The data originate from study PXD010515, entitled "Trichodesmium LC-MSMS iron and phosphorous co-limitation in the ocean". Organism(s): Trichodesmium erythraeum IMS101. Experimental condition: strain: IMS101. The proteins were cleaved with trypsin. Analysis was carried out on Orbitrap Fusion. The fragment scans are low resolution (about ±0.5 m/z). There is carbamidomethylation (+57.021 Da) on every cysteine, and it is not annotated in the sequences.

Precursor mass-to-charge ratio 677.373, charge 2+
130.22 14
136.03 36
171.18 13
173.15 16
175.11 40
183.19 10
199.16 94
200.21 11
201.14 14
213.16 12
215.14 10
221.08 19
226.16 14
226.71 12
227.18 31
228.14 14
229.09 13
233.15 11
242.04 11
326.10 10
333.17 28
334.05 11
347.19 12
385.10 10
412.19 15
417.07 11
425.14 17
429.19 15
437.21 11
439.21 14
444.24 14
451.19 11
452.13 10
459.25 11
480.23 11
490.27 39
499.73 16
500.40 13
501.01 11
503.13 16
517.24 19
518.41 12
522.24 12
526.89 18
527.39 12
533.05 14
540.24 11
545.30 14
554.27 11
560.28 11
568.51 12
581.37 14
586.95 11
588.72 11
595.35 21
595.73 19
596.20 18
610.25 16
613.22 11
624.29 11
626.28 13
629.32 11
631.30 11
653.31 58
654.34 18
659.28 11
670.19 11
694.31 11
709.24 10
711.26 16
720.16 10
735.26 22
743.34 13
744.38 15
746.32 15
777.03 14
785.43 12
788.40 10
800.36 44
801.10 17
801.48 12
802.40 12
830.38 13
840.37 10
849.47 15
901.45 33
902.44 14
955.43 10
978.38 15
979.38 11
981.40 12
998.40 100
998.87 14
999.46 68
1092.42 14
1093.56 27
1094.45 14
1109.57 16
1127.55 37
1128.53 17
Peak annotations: {"175.11": "y1 +R", "490.27": "y4 +LTT", "653.31": "y5 +Y", "800.36": "y6 +F", "901.45": "y7 +T", "998.40": "y8 +P", "1127.55": "y9 +E", "227.18": "b2 +LI", "554.27": "b5 +EPT", "1109.57": "y9-H2O", "199.16": "a2", "136.03": "immonium Y", "654.34": "y5 13C", "902.44": "y7 13C", "1128.53": "y9 13C"}
Putative peptide: LIEPTFYLTTR
Estimated confidence: 99%
Modifications: none
Formula: C64H100N14O18
Measured neutral mass: 1352.731 Da